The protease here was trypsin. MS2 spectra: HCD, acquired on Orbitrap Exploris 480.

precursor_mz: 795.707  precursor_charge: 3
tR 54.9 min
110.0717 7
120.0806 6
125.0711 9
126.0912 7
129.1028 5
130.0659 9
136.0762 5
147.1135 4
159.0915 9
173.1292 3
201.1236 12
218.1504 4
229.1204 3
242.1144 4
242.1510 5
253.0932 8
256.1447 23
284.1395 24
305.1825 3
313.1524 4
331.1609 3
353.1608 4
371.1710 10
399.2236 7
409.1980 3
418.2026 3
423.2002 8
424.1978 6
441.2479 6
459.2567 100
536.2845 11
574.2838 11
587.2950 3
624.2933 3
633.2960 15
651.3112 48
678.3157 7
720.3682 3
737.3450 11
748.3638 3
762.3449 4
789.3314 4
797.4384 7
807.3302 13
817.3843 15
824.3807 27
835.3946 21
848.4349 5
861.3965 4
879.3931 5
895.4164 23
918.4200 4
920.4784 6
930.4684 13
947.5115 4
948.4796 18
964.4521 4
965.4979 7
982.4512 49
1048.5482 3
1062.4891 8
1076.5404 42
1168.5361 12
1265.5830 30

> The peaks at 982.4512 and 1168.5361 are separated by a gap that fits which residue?
A gap of 186.0849 fits tryptophan (W), residue mass 186.0793.

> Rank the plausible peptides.
1. DIK[Malonyl]HDPSLQPWSASYDPGSAK (prob. 0.99)

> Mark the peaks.
* 147.1135 = y1
* 218.1504 = y2
* 305.1825 = y3
* 459.2567 = y5
* 574.2838 = y6
* 737.3450 = y7
* 824.3807 = y8
* 895.4164 = y9
* 982.4512 = y10
* 1168.5361 = y11
* 1265.5830 = y12
* 633.2960 = y12²⁺
* 229.1204 = b2
* 879.3931 = b7
* 129.1028 = y1-H2O
* 441.2479 = y5-H2O
* 624.2933 = y12-H2O²⁺
* 201.1236 = a2
* 242.1144 = int. PGS
* 242.1510 = int. LQ
* 253.0932 = int. HD
* 256.1447 = int. PW-CO
* 284.1395 = int. PW
* 313.1524 = int. PGSA
* 353.1608 = int. PWS-H2O
* 371.1710 = int. PWS
* 110.0717 = imm(H)
* 136.0762 = imm(Y)
* 159.0915 = imm(W)

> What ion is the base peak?
Ion y5 is the peak at m/z 459.2567: the last 5 residues (PGSAK), charge 1+.

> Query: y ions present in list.
y1, y2, y3, y5, y6, y7, y8, y9, y10, y11 and y12.